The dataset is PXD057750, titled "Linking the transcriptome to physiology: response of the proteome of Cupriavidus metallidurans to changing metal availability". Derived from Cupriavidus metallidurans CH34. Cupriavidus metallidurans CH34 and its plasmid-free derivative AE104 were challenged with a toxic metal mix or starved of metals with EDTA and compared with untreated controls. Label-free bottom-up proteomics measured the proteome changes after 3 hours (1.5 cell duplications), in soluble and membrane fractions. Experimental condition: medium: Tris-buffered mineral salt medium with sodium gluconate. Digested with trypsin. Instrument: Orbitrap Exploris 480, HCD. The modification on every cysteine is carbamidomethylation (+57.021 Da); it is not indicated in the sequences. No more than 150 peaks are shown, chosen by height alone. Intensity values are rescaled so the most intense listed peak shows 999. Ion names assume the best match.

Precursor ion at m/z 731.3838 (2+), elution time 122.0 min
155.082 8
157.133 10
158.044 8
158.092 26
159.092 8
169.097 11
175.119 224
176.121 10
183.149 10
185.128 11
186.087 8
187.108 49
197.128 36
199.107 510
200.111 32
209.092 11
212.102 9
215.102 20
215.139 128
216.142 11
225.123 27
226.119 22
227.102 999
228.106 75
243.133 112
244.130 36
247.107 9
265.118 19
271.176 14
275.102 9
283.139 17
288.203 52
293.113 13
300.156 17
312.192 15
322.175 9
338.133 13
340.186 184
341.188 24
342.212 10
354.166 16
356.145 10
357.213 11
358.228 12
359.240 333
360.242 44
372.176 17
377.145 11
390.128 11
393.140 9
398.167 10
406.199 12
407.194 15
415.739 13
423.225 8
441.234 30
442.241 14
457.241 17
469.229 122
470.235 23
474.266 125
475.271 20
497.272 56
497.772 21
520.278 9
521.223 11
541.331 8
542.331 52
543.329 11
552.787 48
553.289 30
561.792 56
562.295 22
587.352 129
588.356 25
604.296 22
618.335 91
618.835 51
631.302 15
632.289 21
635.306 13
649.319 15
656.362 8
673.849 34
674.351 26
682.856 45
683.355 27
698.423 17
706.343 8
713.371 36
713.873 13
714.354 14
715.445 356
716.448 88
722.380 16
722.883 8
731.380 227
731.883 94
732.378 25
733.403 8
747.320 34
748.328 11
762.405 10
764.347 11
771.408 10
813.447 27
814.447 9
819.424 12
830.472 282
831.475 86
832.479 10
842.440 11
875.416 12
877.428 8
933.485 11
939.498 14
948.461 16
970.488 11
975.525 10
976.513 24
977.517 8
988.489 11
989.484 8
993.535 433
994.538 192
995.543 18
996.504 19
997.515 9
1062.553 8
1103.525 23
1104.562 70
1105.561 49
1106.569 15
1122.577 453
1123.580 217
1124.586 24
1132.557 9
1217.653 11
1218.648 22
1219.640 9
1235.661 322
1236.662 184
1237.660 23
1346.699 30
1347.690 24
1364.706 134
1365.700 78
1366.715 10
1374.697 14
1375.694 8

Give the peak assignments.
175.12,y1 +R
288.20,y2 +L
359.24,y3 +A
474.27,y4 +D
587.35,y5 +I
715.45,y6 +K
358.23,y6 2+
830.47,y7 +D
415.74,y7 2+
993.54,y8 +Y
497.27,y8 2+
1122.58,y9 +E
561.79,y9 2+
1235.66,y10 +I
618.34,y10 2+
1364.71,y11 +E
682.86,y11 2+
227.10,b2 +PE
340.19,b3 +I
469.23,b4 +E
632.29,b5 +Y
747.32,b6 +D
875.42,b7 +K
988.49,b8 +I
1103.53,b9 +D
158.09,y1-NH3
271.18,y2-NH3
342.21,y3-NH3
457.24,y4-NH3
698.42,y6-NH3
813.45,y7-NH3
975.53,y8-H2O
976.51,y8-NH3
1104.56,y9-H2O
552.79,y9-H2O 2+
1217.65,y10-H2O
1346.70,y11-H2O
673.85,y11-H2O 2+
209.09,b2-H2O
322.18,b3-H2O
970.49,b8-H2O
199.11,a2
312.19,a3
441.23,a4
604.30,a5
722.38,parent-H2O 2+
731.38,parent 2+
157.13,int. AL-CO
185.13,int. AL
215.14,int. EI-CO
225.12,int. EI-H2O
243.13,int. EI
244.13,int. DK
265.12,int. EY-CO
275.10,int. EY-H2O
293.11,int. EY
300.16,int. IDA
354.17,int. EIE-H2O
357.21,int. DKI
372.18,int. EIE
406.20,int. IEY
407.19,int. YDK
520.28,int. YDKI
521.22,int. IEYD
176.12,y1 iso1
200.11,a2 iso1
216.14,int. EI-CO iso1
228.11,b2 iso1
341.19,b3 iso1
360.24,y3 iso1
442.24,a4 iso1
470.24,b4 iso1
475.27,y4 iso1
497.77,y8 2+ iso1
553.29,y9-H2O 2+ iso1
562.30,y9 2+ iso1
588.36,y5 iso1
618.84,y10 2+ iso1
674.35,y11-H2O 2+ iso1
683.36,y11 2+ iso1
716.45,y6 iso1
722.88,parent-H2O 2+ iso1
731.88,parent 2+ iso1
732.38,parent 2+ iso2
748.33,b6 iso1
814.45,y7-NH3 iso1
831.48,y7 iso1
832.48,y7 iso2
977.52,y8-NH3 iso1
989.48,b8 iso1
994.54,y8 iso1
995.54,y8 iso2
1105.56,y9-H2O iso1
1106.57,y9-H2O iso2
1123.58,y9 iso1
1124.59,y9 iso2
1236.66,y10 iso1
1237.66,y10 iso2
1365.70,y11 iso1
1366.72,y11 iso2

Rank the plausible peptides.
PEIEYDKIDALR
Certainty: firm

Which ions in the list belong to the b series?
b2, b3, b4, b5, b6, b7, b8 and b9.

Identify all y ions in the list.
y1, y2, y3, y4, y5, y6, y7, y8, y9, y10 and y11.

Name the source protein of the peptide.
Large ribosomal subunit protein uL5 (rplE, Q1LI49), residues 140 to 151.

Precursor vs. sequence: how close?
The calculated m/z equals 731.3828; accordingly, the error equals +1.3 ppm.